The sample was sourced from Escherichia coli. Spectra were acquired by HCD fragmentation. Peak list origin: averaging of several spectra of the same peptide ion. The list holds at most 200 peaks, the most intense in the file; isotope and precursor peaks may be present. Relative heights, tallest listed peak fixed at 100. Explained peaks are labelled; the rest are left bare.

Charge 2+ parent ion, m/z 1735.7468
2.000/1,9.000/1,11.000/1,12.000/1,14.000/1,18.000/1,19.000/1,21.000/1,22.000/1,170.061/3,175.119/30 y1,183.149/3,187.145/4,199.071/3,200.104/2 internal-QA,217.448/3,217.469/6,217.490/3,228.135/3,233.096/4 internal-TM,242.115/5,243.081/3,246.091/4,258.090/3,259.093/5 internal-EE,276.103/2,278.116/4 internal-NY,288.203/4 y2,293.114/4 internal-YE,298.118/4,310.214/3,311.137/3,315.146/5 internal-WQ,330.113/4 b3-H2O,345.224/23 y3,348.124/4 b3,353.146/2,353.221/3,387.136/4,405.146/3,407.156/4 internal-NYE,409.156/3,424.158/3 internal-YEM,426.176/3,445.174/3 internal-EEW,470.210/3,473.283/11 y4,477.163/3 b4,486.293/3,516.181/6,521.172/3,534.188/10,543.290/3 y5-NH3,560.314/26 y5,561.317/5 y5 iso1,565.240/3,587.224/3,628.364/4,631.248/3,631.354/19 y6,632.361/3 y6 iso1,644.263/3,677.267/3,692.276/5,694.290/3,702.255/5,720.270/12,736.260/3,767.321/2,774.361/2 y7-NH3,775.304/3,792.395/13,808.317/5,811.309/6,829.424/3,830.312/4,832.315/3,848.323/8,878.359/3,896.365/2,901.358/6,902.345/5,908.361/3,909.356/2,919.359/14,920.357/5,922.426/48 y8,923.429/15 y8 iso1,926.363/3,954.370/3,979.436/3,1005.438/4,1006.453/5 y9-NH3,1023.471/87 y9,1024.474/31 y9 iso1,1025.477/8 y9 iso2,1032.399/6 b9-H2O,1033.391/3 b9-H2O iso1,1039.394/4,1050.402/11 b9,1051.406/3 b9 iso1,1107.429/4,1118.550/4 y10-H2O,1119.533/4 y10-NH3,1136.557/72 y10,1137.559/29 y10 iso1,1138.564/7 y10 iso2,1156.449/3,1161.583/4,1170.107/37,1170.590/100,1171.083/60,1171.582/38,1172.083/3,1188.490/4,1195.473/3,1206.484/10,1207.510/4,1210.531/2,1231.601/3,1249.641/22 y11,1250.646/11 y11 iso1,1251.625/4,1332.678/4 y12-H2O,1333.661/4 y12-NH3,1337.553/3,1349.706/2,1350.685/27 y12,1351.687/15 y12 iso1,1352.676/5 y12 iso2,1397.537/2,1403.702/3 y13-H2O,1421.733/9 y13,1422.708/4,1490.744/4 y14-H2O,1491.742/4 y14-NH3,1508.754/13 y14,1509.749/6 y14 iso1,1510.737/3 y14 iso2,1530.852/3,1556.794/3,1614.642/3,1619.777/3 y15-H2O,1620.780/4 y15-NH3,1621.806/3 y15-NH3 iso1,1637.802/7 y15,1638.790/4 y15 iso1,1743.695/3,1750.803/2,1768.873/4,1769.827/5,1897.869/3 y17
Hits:
1. SMEEWQAMGVM(ox)NYEMESATLLTMC(cam)ASQGLR (0.90)
Modified residues: oxidation on M11 and carbamidomethylation on C24
Monoisotopic mass: 3469.4791 Da
Matched intensity: 54%
Cleavages seen: 18 of 29
Organism: Escherichia coli
Order not shown by the fragments: S1-E3, W5-G9, V10-Y13, E14-M15, M23-C24